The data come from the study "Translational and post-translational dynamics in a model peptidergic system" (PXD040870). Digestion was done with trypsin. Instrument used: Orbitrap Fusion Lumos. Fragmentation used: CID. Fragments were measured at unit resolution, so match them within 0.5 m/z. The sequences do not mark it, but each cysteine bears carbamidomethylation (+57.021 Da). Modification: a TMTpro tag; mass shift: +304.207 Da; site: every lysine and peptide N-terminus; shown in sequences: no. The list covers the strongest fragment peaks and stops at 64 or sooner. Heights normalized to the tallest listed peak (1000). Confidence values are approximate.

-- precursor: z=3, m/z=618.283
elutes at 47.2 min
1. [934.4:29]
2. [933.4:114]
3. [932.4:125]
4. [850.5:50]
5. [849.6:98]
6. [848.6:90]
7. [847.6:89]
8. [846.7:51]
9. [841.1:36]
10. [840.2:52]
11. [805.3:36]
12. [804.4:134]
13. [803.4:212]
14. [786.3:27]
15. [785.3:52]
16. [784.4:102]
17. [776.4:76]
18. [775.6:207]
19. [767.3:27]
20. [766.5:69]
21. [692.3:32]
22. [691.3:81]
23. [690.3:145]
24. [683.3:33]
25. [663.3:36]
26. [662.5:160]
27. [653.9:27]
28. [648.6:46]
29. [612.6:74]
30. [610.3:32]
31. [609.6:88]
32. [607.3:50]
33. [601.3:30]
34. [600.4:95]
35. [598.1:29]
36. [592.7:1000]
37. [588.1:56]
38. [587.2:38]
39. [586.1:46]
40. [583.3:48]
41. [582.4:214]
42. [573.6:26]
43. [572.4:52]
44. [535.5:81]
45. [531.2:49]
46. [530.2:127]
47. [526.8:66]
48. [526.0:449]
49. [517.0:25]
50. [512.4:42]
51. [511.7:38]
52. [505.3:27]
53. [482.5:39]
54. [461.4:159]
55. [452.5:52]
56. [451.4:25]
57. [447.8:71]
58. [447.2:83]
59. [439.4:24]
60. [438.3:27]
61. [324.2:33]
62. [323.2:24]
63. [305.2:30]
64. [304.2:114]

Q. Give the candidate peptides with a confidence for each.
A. MSCTHELCPEER (firm)

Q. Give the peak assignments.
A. 526.0 b6²⁺ | 582.4 b7²⁺ | 803.4 y6 | 775.6 b10²⁺ | 662.5 b8²⁺ | 461.4 b5²⁺ | 690.3 y5 | 804.4 y6 isotope | 530.2 y4 | 932.4 y7 | 304.2 y2 | 784.4 b4 | 535.5 y8²⁺ | 691.3 y5 isotope | 785.3 b4 isotope | 531.2 y4 isotope | 683.3 b3 | 505.3 b2-H2O

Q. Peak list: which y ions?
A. y2, y4, y5, y6, y7 and y8.